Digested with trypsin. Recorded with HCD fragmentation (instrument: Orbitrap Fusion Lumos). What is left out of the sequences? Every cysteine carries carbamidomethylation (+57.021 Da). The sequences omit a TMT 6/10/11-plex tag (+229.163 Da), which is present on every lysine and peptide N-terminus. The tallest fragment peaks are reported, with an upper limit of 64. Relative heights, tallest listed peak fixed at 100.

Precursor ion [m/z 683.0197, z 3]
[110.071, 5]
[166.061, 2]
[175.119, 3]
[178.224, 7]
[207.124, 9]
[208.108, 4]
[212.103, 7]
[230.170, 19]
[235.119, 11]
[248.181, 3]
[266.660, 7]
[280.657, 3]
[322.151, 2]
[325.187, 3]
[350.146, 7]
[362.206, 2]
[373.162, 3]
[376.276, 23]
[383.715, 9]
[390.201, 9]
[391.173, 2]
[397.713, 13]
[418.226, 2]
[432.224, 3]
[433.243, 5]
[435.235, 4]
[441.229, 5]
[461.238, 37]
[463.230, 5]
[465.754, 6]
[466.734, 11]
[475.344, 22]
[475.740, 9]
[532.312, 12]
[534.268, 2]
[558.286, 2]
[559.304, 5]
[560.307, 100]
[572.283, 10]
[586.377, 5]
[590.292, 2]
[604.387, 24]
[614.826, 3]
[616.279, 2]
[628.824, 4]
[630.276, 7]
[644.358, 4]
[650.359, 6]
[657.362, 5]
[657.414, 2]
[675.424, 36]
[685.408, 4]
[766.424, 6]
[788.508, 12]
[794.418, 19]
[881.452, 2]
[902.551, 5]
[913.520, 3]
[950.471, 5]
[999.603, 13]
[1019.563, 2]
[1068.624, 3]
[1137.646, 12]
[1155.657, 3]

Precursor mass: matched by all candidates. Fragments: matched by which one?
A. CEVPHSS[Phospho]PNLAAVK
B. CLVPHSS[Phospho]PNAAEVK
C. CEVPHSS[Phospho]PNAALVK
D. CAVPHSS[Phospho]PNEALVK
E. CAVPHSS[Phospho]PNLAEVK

Answer E: CAVPHSS[Phospho]PNLAEVK.

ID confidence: 99%
Peak labels:
ion	m/z
y1	376.276
y2	475.344
y3	604.387
y4	675.424
y5	788.508
y6	902.551
y7	999.603
b1	390.201
b2	461.238
b3	560.307
b4	657.362
b5	794.418
b5(2+)	397.713
b6	881.452
b6(2+)	441.229
b9(2+)	630.276
y3-H2O	586.377
y4-H2O	657.414
y8-H3PO4	1068.624
y9-H3PO4	1155.657
b6-H2O(2+)	432.224
b7-H3PO4	950.471
b7-H3PO4(2+)	475.740
a1	362.206
a2	433.243
a3	532.312
a5	766.424
precursor-H3PO4(3+)	650.359
int(PH-CO)	207.124
int(PN)	212.103
int(PH)	235.119
int(PHS)	322.151
int(PNL)	325.187
H immonium	110.071
whole tag	230.170